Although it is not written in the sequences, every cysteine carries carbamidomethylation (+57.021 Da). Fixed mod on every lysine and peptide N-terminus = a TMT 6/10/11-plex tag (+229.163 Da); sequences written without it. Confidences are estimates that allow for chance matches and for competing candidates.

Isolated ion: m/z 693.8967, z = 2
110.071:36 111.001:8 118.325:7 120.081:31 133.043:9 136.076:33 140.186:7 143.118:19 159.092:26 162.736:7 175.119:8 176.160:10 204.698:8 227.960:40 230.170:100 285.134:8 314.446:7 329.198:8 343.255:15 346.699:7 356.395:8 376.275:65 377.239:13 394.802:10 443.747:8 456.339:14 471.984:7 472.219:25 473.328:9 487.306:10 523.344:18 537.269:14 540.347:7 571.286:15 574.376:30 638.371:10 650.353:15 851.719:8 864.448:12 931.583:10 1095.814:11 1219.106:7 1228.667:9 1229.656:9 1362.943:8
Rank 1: FCLVDFK
Estimated probability: 99%
Runners-up: none
Formula: C60[13C]8H105N11[15N]2O15S; Mass error: +0.4 ppm; Share of listed intensity explained: 38%; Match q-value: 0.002; Precursor neutral mass: 1385.779 Da; Order not shown by the fragments: none
Assigned peaks: 230.170 = tag ion, 376.275 = y1, 120.081 = immonium F, 523.344 = y2, 650.353 = b3, 537.269 = b2, 377.239 = b1, 864.448 = b5, 638.371 = y3, 133.043 = immonium C(cam)

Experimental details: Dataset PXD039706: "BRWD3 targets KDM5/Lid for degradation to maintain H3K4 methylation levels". Organism of origin: Drosophila melanogaster. Sample conditions: material: embryos; time: 18-24 h after egg laying; extract: anti-HA immunoprecipitation; mixed conditions: BRWD3-HA IP and Oregon-R control IP, 3 replicates each. The proteins had been digested by trypsin. Peptides were fragmented with HCD and the spectra were recorded on Orbitrap Fusion.